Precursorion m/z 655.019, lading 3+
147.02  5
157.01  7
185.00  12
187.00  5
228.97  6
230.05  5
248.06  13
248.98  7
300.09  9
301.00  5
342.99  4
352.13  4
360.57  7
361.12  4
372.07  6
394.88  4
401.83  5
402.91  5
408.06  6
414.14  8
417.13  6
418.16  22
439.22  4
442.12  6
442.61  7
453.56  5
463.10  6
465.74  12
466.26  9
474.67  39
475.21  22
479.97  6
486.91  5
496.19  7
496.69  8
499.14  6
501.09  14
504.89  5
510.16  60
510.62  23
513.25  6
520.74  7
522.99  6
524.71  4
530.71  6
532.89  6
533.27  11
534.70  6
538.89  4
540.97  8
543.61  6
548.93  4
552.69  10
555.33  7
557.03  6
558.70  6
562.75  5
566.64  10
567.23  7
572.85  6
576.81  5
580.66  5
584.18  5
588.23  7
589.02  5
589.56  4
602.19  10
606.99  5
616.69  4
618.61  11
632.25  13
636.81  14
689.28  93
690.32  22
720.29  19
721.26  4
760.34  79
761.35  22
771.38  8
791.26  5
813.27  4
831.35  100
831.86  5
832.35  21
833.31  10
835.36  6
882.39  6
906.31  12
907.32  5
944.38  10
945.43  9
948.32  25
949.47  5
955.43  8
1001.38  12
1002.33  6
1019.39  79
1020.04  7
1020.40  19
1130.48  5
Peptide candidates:
- M(+15.99)TKTELIDAIAAGVDGLTK (99%)
Molecular formula: C84H147N21O30S | Monoisotopic mass: 1962.0343 Da | Backbone bonds with an ion: 13 of 18 | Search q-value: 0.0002 | Protein: DNA-binding protein HU family (hupB2, Q0K5I0) | Residues: 1-19 | Taxon: Cupriavidus necator | Stretches of unproven order: M1-L6
Peaks accounted for:
831.35	y9
689.28	y7
1019.39	b9
760.34	y8
510.16	b9^2+
474.67	b8^2+
948.32	b8
690.32	y7 13C
761.35	y8 13C
418.16	y4
720.29	b6
501.09	b9-H2O^2+
248.06	y2
632.25	y6
1001.38	b9-H2O
533.27	y5
566.64	b10^2+
944.38	y10
602.19	b11^2+
1002.33	b9-H2O 13C
949.47	b8 13C
147.02	y1
1130.48	y12
721.26	b6 13C
361.12	y3

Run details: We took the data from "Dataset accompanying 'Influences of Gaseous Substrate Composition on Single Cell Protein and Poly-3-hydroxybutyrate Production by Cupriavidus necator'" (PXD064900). The sample analysed here came from Cupriavidus necator H16. Cell lysis and trypsin digestion by pressure cycling; nanoLC 240 min on Ultimate 3000 with Orbitrap Fusion Lumos, data-dependent OT-IT acquisition; label-free quantification in Proteome Discoverer. Sample conditions: strain: H16 (ATCC 17699); material: cell pellet; medium: defined minimal medium DSM 55 modified. Protease for the digest: trypsin. Acquisition instrument: Orbitrap Fusion Lumos. The fragment scans are low resolution (about ±0.5 m/z).